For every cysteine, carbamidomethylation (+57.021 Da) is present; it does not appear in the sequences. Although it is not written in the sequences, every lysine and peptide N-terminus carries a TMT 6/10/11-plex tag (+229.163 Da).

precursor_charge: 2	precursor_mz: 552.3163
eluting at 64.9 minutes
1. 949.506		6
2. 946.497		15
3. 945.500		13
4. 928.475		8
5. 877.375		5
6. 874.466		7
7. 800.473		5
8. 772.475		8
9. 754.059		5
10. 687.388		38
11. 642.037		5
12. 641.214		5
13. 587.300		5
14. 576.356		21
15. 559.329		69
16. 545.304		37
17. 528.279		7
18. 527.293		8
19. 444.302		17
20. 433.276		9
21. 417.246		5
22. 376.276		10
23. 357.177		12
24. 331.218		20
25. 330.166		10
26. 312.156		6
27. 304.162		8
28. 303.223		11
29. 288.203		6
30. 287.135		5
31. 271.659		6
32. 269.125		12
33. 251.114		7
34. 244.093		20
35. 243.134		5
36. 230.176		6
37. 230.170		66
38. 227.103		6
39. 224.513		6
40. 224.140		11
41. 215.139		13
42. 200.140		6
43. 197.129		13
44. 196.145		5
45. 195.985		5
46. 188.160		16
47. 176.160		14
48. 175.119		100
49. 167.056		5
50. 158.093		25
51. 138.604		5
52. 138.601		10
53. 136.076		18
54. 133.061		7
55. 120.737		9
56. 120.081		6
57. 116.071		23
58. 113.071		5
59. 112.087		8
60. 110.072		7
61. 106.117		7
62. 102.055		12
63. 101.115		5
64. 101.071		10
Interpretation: TLDQLER
ID confidence: confident
Alternatives: -
Modified residues: only the fixed ones | Molecular formula: C44[13C]4H83N12[15N]O16 | Calculated mass: 1102.6185 Da | Precursor error: -0.4 ppm | Share of listed intensity explained: 59% | Backbone bonds with an ion: 6 of 6 | From protein: Protein strawberry notch (sno, A8JUV0) | Protein positions: 830-836 | Organism: Drosophila melanogaster | Observed mass: 1102.618 Da
Fragment annotation: 175.12 (y1), 304.16 (y2), 417.25 (y3), 545.30 (y4), 331.22 (b1), 444.30 (b2), 559.33 (b3), 687.39 (b4), 800.47 (b5), 158.09 (y1-NH3), 287.14 (y2-NH3), 527.29 (y4-H2O), 528.28 (y4-NH3), 303.22 (a1), 772.48 (a5), 215.14 (internal LE-CO), 243.13 (internal LE), 244.09 (internal DQ), 357.18 (internal LDQ), 101.07 (immonium Q), 102.06 (immonium E), 112.09 (immonium R-NH3), 230.17 (intact tag)

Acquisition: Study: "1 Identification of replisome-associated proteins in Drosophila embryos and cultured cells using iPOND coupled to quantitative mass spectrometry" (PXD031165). Organism of origin: Drosophila melanogaster. Sample conditions: material: whole embryos; time: 3-5 h after egg laying (post-MZT); extract: iPOND streptavidin pull-down of EdU-labelled nascent chromatin; multiplexed conditions: EdU pulse and thymidine chase replicates. The digesting enzyme was trypsin. Acquired with HCD fragmentation.